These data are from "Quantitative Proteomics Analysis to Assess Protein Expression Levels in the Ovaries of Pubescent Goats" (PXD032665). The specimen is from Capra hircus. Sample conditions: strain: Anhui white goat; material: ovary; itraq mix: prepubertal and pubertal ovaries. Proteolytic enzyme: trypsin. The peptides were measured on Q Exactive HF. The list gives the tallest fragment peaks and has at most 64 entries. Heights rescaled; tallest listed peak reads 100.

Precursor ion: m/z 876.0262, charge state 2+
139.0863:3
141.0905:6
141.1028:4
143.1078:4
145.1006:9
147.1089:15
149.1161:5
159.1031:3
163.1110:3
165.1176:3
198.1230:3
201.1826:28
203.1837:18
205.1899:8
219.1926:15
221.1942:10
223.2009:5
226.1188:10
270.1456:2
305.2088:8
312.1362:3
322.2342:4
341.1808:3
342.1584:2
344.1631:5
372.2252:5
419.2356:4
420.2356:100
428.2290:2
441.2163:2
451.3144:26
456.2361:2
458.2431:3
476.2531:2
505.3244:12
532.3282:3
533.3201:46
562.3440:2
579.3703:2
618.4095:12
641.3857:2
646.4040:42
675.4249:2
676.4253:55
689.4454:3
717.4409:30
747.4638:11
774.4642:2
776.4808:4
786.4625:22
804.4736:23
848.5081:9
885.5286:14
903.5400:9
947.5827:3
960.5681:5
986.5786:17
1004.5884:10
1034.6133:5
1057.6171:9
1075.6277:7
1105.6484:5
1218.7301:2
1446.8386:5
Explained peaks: {"451.3144": "y1+ +K(+304.21)", "579.3703": "y2+ +Q", "676.4253": "y3+ +P", "747.4638": "y4+ +A", "848.5081": "y5+ +T", "947.5827": "y6+ +V", "1034.6133": "y7+ +S", "1105.6484": "y8+ +A", "1218.7301": "y9+ +L", "420.2356": "b1+ +(+304.21)-D", "533.3201": "b2+ +L", "646.4040": "b3+ +L", "717.4409": "b4+ +A", "804.4736": "b5+ +S", "903.5400": "b6+ +V", "1004.5884": "b7+ +T", "1075.6277": "b8+ +A", "562.3440": "y2-NH3+", "786.4625": "b5-H2O+", "885.5286": "b6-H2O+", "986.5786": "b7-H2O+", "1057.6171": "b8-H2O+", "505.3244": "a2+", "618.4095": "a3+", "689.4454": "a4+", "776.4808": "a5+", "198.1230": "internal PQ-CO", "226.1188": "internal PQ", "270.1456": "internal TAP", "305.2088": "intact tag"}
Best candidate: (+304.21)-DLLASVTAPQK(+304.21)
How sure: 99%
Mods: an iTRAQ 8-plex tag on the N-terminus and an iTRAQ 8-plex tag on K11
Molecular formula: C64[13C]14H135N19[15N]2O23
Share of listed intensity explained: 72%
Bond coverage: 10 of 10
Order not fixed by the main ion series: none